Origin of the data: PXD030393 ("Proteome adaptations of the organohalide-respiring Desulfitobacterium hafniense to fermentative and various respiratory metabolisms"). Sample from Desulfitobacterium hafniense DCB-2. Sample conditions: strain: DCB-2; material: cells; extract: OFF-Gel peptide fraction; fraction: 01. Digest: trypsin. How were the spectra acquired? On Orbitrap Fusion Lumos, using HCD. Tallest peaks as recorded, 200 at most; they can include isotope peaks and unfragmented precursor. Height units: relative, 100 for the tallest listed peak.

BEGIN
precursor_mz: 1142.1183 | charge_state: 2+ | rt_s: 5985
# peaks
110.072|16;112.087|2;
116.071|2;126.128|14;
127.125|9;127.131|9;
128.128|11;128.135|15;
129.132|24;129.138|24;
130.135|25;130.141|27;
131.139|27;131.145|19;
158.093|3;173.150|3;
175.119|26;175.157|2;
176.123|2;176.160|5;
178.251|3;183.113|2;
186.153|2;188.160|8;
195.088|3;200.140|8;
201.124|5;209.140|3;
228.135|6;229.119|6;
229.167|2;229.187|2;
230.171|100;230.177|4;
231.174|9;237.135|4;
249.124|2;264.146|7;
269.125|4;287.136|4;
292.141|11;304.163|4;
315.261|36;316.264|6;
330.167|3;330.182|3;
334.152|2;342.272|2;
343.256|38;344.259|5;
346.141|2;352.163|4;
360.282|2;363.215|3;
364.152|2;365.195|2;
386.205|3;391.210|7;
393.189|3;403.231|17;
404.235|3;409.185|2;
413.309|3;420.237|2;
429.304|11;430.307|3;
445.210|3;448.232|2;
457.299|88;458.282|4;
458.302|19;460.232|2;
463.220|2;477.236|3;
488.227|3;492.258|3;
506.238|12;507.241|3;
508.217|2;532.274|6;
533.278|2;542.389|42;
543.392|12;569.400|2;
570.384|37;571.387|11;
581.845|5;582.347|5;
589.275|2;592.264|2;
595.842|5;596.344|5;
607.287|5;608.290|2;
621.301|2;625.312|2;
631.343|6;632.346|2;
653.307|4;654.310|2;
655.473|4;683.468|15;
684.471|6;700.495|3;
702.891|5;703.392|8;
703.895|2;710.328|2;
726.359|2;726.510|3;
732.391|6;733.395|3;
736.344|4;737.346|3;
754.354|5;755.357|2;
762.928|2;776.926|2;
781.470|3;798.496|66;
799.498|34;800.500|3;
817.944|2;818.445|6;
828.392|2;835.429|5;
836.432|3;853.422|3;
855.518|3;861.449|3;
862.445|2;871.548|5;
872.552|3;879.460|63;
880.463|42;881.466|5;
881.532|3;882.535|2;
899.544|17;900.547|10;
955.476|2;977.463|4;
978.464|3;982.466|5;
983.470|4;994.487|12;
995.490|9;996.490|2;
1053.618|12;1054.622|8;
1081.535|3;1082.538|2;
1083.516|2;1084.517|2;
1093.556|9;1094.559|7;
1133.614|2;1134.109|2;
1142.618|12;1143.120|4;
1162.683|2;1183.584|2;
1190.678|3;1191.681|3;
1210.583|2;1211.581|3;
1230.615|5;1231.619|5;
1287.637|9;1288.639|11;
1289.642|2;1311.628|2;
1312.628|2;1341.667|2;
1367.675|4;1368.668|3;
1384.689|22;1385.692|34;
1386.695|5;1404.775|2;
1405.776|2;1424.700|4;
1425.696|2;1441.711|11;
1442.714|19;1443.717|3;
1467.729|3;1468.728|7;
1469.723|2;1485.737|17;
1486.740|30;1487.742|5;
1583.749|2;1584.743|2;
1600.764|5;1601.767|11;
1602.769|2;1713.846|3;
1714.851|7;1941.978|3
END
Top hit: (tmt)-INIIDTPGHVDFTVEVER 99%
Elemental formula: C99[13C]4H164N25[15N]O32
Monoisotopic mass: 2282.2110 Da
Mass error: +4.9 ppm
Share of listed intensity explained: 83%
Backbone bonds with an ion: 17 of 17
Protein's organism: Desulfitobacterium hafniense
Precursor neutral mass: 2282.222 Da
Order not fixed by the main ion series: none
Annotated peaks: 175.119 is y1, 304.163 is y2, 403.231 is y3, 532.274 is y4, 631.343 is y5, 732.391 is y6, 879.460 is y7, 994.487 is y8, 1093.556 is y9, 1230.615 is y10, 1287.637 is y11, 1384.689 is y12, 1485.737 is y13, 1600.764 is y14, 1713.846 is y15, 343.256 is b1, 457.299 is b2, 570.384 is b3, 683.468 is b4, 798.496 is b5, 899.544 is b6, 1053.618 is b8, 1190.678 is b9, 595.842 is b9^2, 1404.775 is b11, 702.891 is b11^2, 158.093 is y1-NH3, 287.136 is y2-NH3, 386.205 is y3-NH3, 861.449 is y7-H2O, 977.463 is y8-NH3, 1367.675 is y12-NH3, 1467.729 is y13-H2O, 1583.749 is y14-NH3, 781.470 is b5-NH3, 881.532 is b6-H2O, 817.944 is b13-H2O^2, 315.261 is a1, 429.304 is a2, 542.389 is a3, 655.473 is a4, 871.548 is a6, 1162.683 is a9, 1133.614 is prec-NH3^2, 183.113 is internal TV-H2O, 195.088 is internal GH, 200.140 is internal NI-CO, 201.124 is internal TV, 209.140 is internal HV-CO, 228.135 is internal NI, 229.119 is internal ID, 237.135 is internal HV, 249.124 is internal FT, 292.141 is internal PGH, 330.167 is internal IDT, 346.141 is internal DFT-H2O, 352.163 is internal HVD, 364.152 is internal DFT, 391.210 is internal PGHV, 393.189 is internal TPGH, 409.185 is internal GHVD, 463.220 is internal VDFT, 477.236 is internal FTVE, 506.238 is internal PGHVD, 653.307 is internal PGHVDF, 110.072 is H immonium, 112.087 is R-NH3 immonium, 230.171 is whole tag, 126.128 is reporter, 127.125 is reporter, 127.131 is reporter, 128.128 is reporter, 128.135 is reporter, 129.132 is reporter, 129.138 is reporter, 130.135 is reporter, 130.141 is reporter, 131.139 is reporter, 131.145 is reporter, 176.123 is y1+i, 231.174 is whole tag+i, 316.264 is a1+i, 344.259 is b1+i, 404.235 is y3+i, 430.307 is a2+i, 458.302 is b2+i, 507.241 is internal PGHVD+i, 533.278 is y4+i, 543.392 is a3+i, 571.387 is b3+i, 596.344 is b9^2+i, 632.346 is y5+i, 654.310 is internal PGHVDF+i, 684.471 is b4+i, 703.392 is b11^2+i, 703.895 is b11^2+2i, 733.395 is y6+i, 799.498 is b5+i, 800.500 is b5+2i, 862.445 is y7-H2O+i, 872.552 is a6+i, 880.463 is y7+i, 881.466 is y7+2i, 882.535 is b6-H2O+i, 900.547 is b6+i, 978.464 is y8-NH3+i, 995.490 is y8+i, 996.490 is y8+2i, 1054.622 is b8+i, 1094.559 is y9+i, 1134.109 is prec-NH3^2+i, 1191.681 is b9+i, 1231.619 is y10+i, 1288.639 is y11+i, 1289.642 is y11+2i, 1368.668 is y12-NH3+i, 1385.692 is y12+i, 1386.695 is y12+2i, 1405.776 is b11+i, 1486.740 is y13+i, 1487.742 is y13+2i, 1584.743 is y14-NH3+i